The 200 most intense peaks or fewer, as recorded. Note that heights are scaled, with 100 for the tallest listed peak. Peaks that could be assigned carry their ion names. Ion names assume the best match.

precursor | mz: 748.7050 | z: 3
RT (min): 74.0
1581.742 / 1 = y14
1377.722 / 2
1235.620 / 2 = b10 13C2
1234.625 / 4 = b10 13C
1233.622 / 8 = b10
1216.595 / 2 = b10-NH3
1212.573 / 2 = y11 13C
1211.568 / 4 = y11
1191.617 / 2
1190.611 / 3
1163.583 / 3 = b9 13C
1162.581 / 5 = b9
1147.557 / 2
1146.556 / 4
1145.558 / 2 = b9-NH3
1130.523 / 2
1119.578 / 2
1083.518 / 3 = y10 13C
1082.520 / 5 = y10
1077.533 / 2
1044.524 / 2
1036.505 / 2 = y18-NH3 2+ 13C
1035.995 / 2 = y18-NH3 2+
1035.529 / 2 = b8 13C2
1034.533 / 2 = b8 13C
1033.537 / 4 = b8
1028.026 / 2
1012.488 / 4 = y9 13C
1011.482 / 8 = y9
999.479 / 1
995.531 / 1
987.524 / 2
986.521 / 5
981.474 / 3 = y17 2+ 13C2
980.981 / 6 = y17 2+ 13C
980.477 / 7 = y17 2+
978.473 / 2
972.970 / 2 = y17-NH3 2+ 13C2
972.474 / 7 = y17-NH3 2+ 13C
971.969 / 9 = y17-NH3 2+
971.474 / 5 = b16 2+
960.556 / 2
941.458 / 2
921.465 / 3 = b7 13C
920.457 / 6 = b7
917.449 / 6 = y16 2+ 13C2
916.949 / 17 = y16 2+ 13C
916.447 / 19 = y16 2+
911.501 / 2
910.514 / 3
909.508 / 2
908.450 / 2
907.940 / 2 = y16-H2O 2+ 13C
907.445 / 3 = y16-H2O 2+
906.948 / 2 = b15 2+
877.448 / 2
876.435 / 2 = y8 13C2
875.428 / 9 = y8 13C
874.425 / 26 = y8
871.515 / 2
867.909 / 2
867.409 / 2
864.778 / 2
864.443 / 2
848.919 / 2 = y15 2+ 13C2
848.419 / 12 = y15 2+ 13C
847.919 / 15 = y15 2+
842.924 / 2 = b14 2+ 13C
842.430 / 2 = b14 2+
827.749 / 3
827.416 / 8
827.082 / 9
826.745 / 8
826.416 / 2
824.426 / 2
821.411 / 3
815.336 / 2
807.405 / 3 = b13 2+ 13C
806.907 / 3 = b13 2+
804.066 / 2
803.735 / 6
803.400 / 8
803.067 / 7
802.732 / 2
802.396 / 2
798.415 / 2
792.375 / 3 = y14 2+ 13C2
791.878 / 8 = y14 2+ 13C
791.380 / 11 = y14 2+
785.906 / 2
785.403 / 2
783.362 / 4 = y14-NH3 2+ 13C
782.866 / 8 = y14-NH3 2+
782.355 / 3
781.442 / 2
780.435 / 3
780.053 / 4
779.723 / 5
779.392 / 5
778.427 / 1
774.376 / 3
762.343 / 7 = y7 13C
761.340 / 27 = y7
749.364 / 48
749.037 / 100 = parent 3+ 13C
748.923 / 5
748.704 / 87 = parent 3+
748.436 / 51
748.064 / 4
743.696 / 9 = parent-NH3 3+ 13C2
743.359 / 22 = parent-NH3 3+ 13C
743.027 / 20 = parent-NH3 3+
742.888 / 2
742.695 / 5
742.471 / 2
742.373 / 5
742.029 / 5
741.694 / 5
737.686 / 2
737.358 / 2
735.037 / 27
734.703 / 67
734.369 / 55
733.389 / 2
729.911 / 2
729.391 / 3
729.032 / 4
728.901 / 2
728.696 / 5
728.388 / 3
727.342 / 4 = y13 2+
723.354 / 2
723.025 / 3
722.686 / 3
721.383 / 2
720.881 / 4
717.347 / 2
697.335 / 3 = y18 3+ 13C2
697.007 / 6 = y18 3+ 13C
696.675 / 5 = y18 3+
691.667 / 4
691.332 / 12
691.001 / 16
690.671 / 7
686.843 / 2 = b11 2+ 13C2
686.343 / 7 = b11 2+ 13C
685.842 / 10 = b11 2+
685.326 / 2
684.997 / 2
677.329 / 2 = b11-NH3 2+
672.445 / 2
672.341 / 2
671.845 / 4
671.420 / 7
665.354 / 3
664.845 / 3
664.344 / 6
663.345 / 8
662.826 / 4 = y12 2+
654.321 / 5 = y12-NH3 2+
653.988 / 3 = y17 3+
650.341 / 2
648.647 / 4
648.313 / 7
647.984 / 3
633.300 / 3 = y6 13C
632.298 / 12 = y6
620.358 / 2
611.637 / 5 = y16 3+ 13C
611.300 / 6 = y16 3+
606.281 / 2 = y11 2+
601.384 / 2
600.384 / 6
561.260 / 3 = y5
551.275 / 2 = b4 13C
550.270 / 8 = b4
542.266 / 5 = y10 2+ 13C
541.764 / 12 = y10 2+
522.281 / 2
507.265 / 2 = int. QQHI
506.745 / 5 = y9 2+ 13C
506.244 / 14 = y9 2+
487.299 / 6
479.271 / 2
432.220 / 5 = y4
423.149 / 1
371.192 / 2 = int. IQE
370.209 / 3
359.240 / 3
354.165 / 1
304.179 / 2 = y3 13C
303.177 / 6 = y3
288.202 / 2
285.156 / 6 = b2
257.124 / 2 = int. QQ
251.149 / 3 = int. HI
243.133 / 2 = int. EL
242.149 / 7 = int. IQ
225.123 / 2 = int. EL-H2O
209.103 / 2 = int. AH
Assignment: [Carbamyl]-LQQHIQELEAHLEAEEGAR
Reliability: confident
Mods: carbamylation on the N-terminus; Monoisotopic mass: 2243.0931 Da; Error: +0.0 ppm; Cleavages seen: 16 of 18; Source protein: Myosin-14 (MYH14, Q7Z406); Position in protein: 965-983; Precursor neutral mass: 2243.093 Da

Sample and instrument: The specimen is from Homo sapiens. Recorded for this sample: strain: BT-474; material: cultured breast cancer cells; extract: full proteome, hydrophilic strong anion exchange fractionation; fraction: 22. The peptides result from digestion with trypsin. Fragmentation was carried out by HCD.